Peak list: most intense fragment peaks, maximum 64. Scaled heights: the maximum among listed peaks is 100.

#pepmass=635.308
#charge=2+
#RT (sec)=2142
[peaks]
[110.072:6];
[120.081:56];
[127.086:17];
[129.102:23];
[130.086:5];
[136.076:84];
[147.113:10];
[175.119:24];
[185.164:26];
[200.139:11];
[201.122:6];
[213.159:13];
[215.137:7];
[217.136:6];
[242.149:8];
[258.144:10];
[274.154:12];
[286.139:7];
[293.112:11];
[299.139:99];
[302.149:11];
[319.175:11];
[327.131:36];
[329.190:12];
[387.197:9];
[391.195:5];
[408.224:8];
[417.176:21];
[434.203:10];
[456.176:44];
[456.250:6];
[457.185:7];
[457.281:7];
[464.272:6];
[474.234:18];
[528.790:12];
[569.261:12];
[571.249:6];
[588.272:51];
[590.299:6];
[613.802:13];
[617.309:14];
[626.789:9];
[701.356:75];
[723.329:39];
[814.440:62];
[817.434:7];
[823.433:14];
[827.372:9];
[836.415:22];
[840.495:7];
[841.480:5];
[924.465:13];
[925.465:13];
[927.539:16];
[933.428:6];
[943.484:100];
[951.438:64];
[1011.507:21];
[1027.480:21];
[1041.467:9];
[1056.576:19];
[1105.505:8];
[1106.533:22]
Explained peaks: {"y1+": 175.119, "y3+": 387.197, "y4+": 474.234, "y5+": 588.272, "y6+": 701.356, "y7+": 814.440, "y8+": 943.484, "y9+": 1106.533, "b2+": 327.131, "b3+": 456.176, "b4+": 569.261, "y5-NH3+": 571.249, "y8-H2O+": 925.465, "a2+": 299.139, "p-NH3++": 626.789, "int. YE": 293.112, "imm. Y": 136.076}
Peptide matches: {"YYEILNSPDR": 0.99}
PTMs: none
Monoisotopic mass: 1268.6037 Da
Share of listed intensity explained: 51%
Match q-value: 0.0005
Organism: Homo sapiens
Precursor neutral mass: 1268.601 Da
Order taken from the database: P8-D9

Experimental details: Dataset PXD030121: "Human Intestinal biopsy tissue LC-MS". This one is from Homo sapiens. Sample conditions: material: colon biopsy tissue; clinical group: severe ulcerative colitis; treatment: none (no infliximab history). Digestion: trypsin. Fragmentation was carried out by HCD, with Orbitrap Exploris 480 as the instrument.